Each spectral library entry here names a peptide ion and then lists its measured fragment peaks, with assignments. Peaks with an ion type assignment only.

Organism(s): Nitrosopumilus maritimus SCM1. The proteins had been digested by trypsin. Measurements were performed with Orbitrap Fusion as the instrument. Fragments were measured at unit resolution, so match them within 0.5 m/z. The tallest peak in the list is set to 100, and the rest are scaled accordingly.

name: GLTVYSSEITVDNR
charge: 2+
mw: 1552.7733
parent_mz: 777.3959
Ion m/z,Abund,label
136.10,12,immonium Y
143.14,7,a2
171.11,8,b2
175.17,4,y1
244.23,3,a3
254.21,43,b3-H2O
272.20,29,b3
289.22,27,y2
343.26,6,a4
353.25,33,b4-H2O
371.29,9,b4
404.23,12,y3
503.33,8,y4
506.39,5,a5
516.31,6,b5-H2O
534.32,4,b5
603.44,4,b6-H2O
604.37,27,y5
605.36,6,y5 13C
717.45,21,y6
718.49,6,y6 13C
768.46,4,precursor-H2O(2+)
846.49,14,y7
847.48,7,y7 13C
933.54,41,y8
934.52,14,y8 13C
1002.59,6,y9-H2O
1020.58,81,y9
1021.56,31,y9 13C
1165.58,6,y10-H2O
1183.60,100,y10
1184.59,49,y10 13C
1282.67,12,y11
1283.67,7,y11 13C
1383.76,4,y12
Match confidence: 0.99

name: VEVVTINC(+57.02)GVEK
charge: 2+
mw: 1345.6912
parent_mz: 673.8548
Ion m/z,Abund,label
147.09,4,y1
201.15,43,a2
211.15,4,b2-H2O
229.12,100,b2
258.16,5,y2-H2O
276.15,5,y2
300.24,8,a3
328.21,62,b3
399.26,9,a4
414.21,4,y4-H2O
432.30,10,y4
510.38,4,b5-H2O
528.27,6,b5
592.39,13,y5
706.42,41,y6
707.43,7,y6 13C
819.47,29,y7
820.42,11,y7 13C
920.52,99,y8
921.51,42,y8 13C
1001.56,4,y9-H2O
1019.61,59,y9
1020.62,38,y9 13C
1101.60,14,y10-NH3
1102.56,7,y10-NH3 13C
1118.65,34,y10
1119.64,28,y10 13C
Match confidence: 0.99

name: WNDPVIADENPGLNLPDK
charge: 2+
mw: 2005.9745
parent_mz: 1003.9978
Ion m/z,Abund,label
284.15,20,b2-NH3
301.17,17,b2
359.20,68,y3
398.24,9,b3-H2O
399.20,55,b3-NH3
400.08,12,b3-NH3 13C
416.18,35,b3
472.29,19,y4
495.37,13,b4-H2O
496.29,27,b4-NH3
513.20,9,b4
586.37,24,y5
587.36,11,y5 13C
595.27,15,b5-NH3
612.30,17,b5
613.35,9,b5 13C
697.36,11,a6
699.50,11,y6
708.39,9,b6-NH3
725.40,23,b6
756.49,9,y7
796.51,31,b7 or y15(2+)
836.49,10,y8-NH3
853.50,95,y8
854.52,38,y8 13C
967.50,22,y9
968.54,13,y9 13C
1096.61,25,y10
1097.61,18,y10 13C
1211.68,52,y11
1212.61,33,y11 13C
1282.71,100,y12
1283.69,90,y12 13C
1395.76,39,y13
1591.92,30,y15
1592.90,33,y15 13C
Match confidence: 0.99

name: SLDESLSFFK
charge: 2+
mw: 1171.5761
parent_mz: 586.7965
Ion m/z,Abund,label
120.06,3,immonium F
129.10,8,y1-H2O
147.05,9,y1
173.13,100,a2
201.13,21,b2
294.16,10,y2
316.14,8,b3
441.25,6,y3
514.25,4,b5-H2O
528.34,14,y4
529.29,5,y4 13C
532.31,3,b5
641.45,4,y5
728.52,20,y6
729.39,7,y6 13C
839.49,3,y7-H2O
857.51,17,y7
858.54,6,y7 13C
954.54,4,y8-H2O
972.53,61,y8
973.52,44,y8 13C
Match confidence: 0.99